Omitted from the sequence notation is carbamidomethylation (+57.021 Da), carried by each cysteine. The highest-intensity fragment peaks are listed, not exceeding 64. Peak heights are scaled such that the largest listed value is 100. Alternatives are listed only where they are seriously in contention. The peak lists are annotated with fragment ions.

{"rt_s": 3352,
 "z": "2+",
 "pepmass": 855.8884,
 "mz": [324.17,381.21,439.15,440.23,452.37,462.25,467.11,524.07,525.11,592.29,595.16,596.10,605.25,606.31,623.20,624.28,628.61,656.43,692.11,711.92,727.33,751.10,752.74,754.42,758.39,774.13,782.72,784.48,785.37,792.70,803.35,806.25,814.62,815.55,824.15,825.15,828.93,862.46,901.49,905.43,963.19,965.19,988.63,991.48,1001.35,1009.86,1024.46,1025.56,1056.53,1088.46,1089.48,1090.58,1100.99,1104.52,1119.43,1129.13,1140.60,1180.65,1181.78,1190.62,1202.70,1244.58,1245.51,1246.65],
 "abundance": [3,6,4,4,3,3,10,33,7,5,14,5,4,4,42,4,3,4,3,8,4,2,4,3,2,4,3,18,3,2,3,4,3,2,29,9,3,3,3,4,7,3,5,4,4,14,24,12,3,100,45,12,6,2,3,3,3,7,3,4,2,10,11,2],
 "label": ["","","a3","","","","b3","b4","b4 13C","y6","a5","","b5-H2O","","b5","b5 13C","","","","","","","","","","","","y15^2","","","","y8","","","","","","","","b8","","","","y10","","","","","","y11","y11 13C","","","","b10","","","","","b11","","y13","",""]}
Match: [Formyl]-DWHGVPGQVDAAM[Oxidation]AGR
Confidence: 85%
Modified residues: formylation on the N-terminus and oxidation on M13 | Calculated mass: 1709.7580 Da | Bonds covered: 8 of 15 | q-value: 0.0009 | Protein's organism: Homo sapiens

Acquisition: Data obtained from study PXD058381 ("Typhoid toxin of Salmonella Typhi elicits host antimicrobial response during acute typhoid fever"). The sample comes from Homo sapiens. Plasma proteomics of human participants challenged with wild-type toxigenic or toxin-negative Salmonella Typhi, compared with uninfected baseline samples. The study asks which host proteins are released in response to typhoid toxin during bacteraemia. Sample details: material: blood plasma, immunodepleted of 14 abundant proteins. Enzyme used for proteolysis: trypsin. Peptides were fragmented with CID and the spectra were recorded on LTQ Orbitrap Elite. Fragment m/z values are accurate only to about 0.5.